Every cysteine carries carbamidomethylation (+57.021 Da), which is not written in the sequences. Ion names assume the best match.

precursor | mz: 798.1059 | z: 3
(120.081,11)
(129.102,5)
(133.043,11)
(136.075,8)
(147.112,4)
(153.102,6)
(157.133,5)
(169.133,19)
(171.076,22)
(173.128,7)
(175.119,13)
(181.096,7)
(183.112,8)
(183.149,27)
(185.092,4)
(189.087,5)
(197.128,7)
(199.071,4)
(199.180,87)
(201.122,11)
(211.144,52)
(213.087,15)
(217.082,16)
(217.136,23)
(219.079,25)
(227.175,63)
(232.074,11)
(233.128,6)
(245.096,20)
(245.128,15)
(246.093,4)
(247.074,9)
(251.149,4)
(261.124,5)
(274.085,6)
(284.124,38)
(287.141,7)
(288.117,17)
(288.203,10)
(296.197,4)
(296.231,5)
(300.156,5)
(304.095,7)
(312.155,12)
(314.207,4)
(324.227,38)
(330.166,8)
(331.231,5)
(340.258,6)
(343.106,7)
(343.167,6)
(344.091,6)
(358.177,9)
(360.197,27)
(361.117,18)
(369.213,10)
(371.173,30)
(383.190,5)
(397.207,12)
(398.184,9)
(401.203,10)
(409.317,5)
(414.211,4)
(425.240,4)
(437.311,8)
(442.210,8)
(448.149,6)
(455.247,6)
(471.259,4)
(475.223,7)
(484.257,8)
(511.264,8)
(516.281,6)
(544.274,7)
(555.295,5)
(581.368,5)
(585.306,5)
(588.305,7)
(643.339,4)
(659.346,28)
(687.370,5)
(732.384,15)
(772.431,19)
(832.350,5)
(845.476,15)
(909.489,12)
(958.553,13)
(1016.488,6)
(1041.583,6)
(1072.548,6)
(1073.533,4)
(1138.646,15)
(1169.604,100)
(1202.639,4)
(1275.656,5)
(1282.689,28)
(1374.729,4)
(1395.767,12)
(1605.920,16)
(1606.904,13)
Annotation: y1 175.12, y3 360.20, y4 475.22, y5 588.31, y6 659.35, y7 772.43, y8 909.49, y8^2 455.25, y9 1072.55, y10 1169.60, y10^2 585.31, y11 1282.69, y12 1395.77, y14 1605.92, b2 227.18, b3 340.26, y3-17 343.17, a2 199.18, int SEA 288.12, int LLS-18 296.20, int ALD 300.16, int LSE-18 312.16, int LLS 314.21, int PLI 324.23, int LSE 330.17, int EAC-18 343.11, int EAC 361.12, int CPL 371.17, int PYH 398.18, int LSEA 401.20, int YHI 414.21, int PLIL 437.31, int ACPL 442.21, int SEAC 448.15, int CPLI 484.26, int LPYH 511.26, imm(C(cam)) 133.04, imm(Y) 136.08
Best match: LLLSEACPLILPYHIALDNAR
Conf.: confident, 99%
Mods: only the fixed ones
Chemical formula: C109H178N28O30S
Monoisotopic mass: 2391.2984 Da
Share of listed intensity explained: 52%
From protein: Adenylosuccinate synthetase (purA, B4F271)
Stretches of unproven order: S4-C7, P8-L9, N19-A20

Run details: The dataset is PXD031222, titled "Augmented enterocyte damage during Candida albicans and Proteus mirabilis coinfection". Species listed for the study: Candida albicans and Proteus mirabilis HI4320. Recorded for this sample: strain: HI4320; medium: KBM cell culture medium; treatment: none (unconditioned medium); time: 5 h. Protease for the digest: trypsin. Instrument of acquisition: Q Exactive HF.